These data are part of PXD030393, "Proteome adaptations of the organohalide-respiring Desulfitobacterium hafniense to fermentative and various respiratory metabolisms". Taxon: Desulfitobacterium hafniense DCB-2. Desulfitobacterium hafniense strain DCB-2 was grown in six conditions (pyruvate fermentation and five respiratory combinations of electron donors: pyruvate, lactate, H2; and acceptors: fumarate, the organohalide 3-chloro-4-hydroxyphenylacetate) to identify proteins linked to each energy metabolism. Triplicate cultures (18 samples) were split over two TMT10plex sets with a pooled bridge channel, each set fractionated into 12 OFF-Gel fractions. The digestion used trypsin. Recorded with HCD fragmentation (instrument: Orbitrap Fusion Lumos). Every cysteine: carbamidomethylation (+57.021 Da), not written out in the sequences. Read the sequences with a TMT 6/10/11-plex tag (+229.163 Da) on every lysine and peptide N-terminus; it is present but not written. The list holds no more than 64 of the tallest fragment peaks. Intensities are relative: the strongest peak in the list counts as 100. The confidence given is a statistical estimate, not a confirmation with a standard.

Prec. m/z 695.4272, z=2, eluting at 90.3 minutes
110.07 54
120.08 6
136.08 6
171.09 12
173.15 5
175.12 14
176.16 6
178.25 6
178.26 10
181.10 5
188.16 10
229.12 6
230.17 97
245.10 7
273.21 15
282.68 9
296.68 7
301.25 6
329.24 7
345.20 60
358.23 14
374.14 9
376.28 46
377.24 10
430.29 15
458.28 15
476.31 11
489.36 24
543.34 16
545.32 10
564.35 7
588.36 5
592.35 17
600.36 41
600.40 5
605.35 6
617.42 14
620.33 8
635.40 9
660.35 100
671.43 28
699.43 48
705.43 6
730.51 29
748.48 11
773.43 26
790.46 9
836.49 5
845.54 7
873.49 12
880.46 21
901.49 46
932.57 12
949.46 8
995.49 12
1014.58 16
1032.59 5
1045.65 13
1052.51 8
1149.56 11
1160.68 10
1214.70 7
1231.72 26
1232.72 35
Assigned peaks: 376.28 -> y1 +K, 489.36 -> y2 +L, 617.42 -> y3 +Q, 730.51 -> y4 +L, 845.54 -> y5 +D, 932.57 -> y6 +S, 1045.65 -> y7 +L, 345.20 -> b1 +D, 458.28 -> b2 +L, 545.32 -> b3 +S, 660.35 -> b4 +D, 773.43 -> b5 +L, 901.49 -> b6 +Q, 1014.58 -> b7 +L, 600.40 -> y3-NH3, 430.29 -> a2, 873.49 -> a6, 230.17 -> intact tag
Peptide matches:
* DLSDLQLK, probability 99%
Chemical formula: C56[13C]8H110N12[15N]2O19
Precursor mass error: +8.5 ppm
Cleavages seen: 7 of 7
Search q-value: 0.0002
Measured neutral mass: 1388.840 Da